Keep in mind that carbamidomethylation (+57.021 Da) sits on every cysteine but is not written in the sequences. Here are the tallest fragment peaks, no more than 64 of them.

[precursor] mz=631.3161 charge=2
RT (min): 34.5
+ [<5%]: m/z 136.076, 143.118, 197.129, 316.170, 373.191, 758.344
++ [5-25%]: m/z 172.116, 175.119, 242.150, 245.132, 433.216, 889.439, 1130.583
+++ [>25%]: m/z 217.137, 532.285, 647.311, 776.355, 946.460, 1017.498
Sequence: MLAGLEDVNSGR, probability 99%
Modifications: none | Chemical formula: C51H88N16O19S | Calculated mass: 1260.6132 Da | Mass error: +3.5 ppm | Neutral mass: 1260.618 Da | Residues whose order the peaks leave open: N9-G11
Annotation:
ion	m/z
y1	175.12
a2	217.14
int(LAG)	242.15
b2	245.13
b3	316.17
b4	373.19
y4	433.22
y5	532.29
y6	647.31
y7-18	758.34
y7	776.36
y8	889.44
y9	946.46
y10	1017.50
y11	1130.58

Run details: Protease for the digest: trypsin. Data were collected on Q Exactive HF.